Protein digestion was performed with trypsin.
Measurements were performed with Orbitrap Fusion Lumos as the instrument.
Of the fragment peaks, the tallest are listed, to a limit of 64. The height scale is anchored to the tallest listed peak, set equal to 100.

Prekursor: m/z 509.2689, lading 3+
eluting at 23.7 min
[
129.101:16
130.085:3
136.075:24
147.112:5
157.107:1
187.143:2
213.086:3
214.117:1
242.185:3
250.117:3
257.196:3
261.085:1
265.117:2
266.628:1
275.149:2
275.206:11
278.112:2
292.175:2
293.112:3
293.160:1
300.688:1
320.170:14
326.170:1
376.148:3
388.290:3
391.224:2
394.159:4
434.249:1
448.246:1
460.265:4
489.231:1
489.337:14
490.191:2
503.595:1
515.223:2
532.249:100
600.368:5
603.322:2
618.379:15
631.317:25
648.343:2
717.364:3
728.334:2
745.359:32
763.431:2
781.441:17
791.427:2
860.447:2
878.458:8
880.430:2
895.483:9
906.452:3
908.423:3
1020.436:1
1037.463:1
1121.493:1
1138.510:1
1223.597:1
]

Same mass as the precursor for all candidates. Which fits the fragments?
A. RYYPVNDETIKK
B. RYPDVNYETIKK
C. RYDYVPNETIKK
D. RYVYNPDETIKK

Option: B; peptide: RYPDVNYETIKK. Matched fragment ions of the b and y series: 9 for A, 17 for B, 9 for C and 9 for D.

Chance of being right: 99%
Peak annotations: 129.101 -> y1-18; 130.085 -> y1-17; 136.075 -> immonium Y; 147.112 -> y1; 213.086 -> int PD; 214.117 -> int VN; 242.185 -> int IK; 250.117 -> int NY-28; 257.196 -> y2-18; 265.117 -> int YE-28; 266.628 -> b4^2; 275.206 -> y2; 278.112 -> int NY; 292.175 -> a2; 293.112 -> int YE; 300.688 -> y5-18^2; 320.170 -> b2; 376.148 -> int YPD; 388.290 -> y3; 391.224 -> y6^2; 394.159 -> int YET; 448.246 -> y7^2; 489.337 -> y4; 503.595 -> parent-17^3; 515.223 -> b4-17; 532.249 -> b4; 600.368 -> y5-18; 603.322 -> a5; 618.379 -> y5; 631.317 -> b5; 717.364 -> a6; 728.334 -> b6-17; 745.359 -> b6; 763.431 -> y6-18; 781.441 -> y6; 878.458 -> y7-17; 880.430 -> a7; 895.483 -> y7; 908.423 -> b7; 1020.436 -> b8-17; 1037.463 -> b8; 1121.493 -> b9-17; 1138.510 -> b9